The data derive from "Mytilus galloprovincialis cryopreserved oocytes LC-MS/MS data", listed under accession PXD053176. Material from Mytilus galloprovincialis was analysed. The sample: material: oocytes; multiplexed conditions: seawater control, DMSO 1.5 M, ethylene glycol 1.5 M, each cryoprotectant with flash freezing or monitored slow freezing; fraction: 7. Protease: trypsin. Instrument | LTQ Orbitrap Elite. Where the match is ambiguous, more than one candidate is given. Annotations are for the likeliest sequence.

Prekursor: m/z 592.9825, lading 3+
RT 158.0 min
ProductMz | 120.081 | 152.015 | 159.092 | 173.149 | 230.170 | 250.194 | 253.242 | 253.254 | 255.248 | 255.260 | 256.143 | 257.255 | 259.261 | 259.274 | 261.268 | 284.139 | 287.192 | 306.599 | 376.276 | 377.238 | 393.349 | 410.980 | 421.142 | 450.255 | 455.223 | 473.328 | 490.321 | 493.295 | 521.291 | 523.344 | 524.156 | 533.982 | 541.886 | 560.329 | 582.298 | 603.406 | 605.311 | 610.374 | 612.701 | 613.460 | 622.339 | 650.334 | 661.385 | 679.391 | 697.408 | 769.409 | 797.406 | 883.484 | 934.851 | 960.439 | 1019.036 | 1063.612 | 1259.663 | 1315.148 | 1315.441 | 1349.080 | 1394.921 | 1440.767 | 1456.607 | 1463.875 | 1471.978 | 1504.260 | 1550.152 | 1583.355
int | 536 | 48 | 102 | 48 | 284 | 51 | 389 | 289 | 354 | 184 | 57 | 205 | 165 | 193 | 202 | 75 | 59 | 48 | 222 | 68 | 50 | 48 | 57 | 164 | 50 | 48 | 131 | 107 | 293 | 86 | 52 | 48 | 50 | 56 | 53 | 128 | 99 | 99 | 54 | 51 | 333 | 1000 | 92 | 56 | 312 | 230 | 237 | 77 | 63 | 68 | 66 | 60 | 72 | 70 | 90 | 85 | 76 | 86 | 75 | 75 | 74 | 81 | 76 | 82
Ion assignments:
mz,ion
376.28,y1 +K(tmt)
523.34,y2 +F
610.37,y3 +S
697.41,y4 +S
883.48,y5 +W
287.19,b1 +(tmt)-G
450.26,b2 +Y
521.29,b3 +A
650.33,b4 +E
797.41,b5 +F
679.39,y4-H2O
493.30,a3
622.34,a4
769.41,a5
120.08,immonium F
159.09,immonium W
230.17,cleaved tag
Plausible peptides: {"(tmt)-GYAEFPWSSFK(tmt)": "almost certain"}
Mods: a TMT 6/10/11-plex tag on the N-terminus and a TMT 6/10/11-plex tag on K11
Elemental formula: C81[13C]8H123N15[15N]2O21
Theoretical neutral mass: 1775.9289 Da
Error: -1.8 ppm
Bond coverage: 10 of 10
Protein match: Outer membrane protein insertion porin family (MGAL_10B019487, A0A8B6BL78)
Position in protein: 50-60
Taxon: Mytilus galloprovincialis
Neutral mass: 1775.926 Da